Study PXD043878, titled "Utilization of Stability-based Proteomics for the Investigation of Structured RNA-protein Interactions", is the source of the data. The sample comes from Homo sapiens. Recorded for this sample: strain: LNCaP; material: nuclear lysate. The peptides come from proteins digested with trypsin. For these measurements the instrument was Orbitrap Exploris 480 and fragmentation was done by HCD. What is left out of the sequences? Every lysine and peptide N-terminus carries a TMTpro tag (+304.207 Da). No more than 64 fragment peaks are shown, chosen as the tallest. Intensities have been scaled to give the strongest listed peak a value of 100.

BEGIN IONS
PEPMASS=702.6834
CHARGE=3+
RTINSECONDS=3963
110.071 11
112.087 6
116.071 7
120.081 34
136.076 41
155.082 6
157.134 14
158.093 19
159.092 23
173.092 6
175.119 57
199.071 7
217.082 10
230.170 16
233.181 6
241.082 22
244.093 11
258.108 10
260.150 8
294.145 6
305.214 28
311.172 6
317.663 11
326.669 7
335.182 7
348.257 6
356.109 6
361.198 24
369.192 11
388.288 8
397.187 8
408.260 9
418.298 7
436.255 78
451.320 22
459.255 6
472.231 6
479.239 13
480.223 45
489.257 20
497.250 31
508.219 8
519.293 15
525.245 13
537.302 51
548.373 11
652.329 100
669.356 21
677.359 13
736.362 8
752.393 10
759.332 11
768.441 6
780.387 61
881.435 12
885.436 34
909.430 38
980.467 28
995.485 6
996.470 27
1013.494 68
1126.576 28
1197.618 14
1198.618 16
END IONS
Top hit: MTDQEAIQD[Dehydrated]LWQWR
Confidence: 85%
Elemental formula: C88[13C]7H141N23[15N]2O27S; Theoretical neutral mass: 2105.0325 Da; Bonds covered: 11 of 13; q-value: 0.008; Protein match: Nucleophosmin (NPM1, P06748); Position in protein: 278-291; Species: Homo sapiens; Residues whose order the peaks leave open: D9-W11
Peak annotations: 112.087 [R-NH3 immonium], 158.093 [y1-NH3], 159.092 [W immonium], 175.119 [y1], 199.071 [internal TD-H2O], 217.082 [internal TD], 244.093 [internal DQ], 258.108 [internal QE], 305.214 [intact tag], 361.198 [y2], 397.187 [internal D[Dehydrated]LW], 408.260 [a1], 436.255 [b1], 472.231 [y3-NH3], 489.257 [y3], 519.293 [b2-H2O], 525.245 [internal QD[Dehydrated]LW], 537.302 [b2], 652.329 [b3], 752.393 [a4], 780.387 [b4], 881.435 [a5], 885.436 [y6], 909.430 [b5], 980.467 [b6], 995.485 [y7-H2O], 996.470 [y7-NH3], 1013.494 [y7], 1126.576 [y8], 1197.618 [y9], 1198.618 [y9 M+1]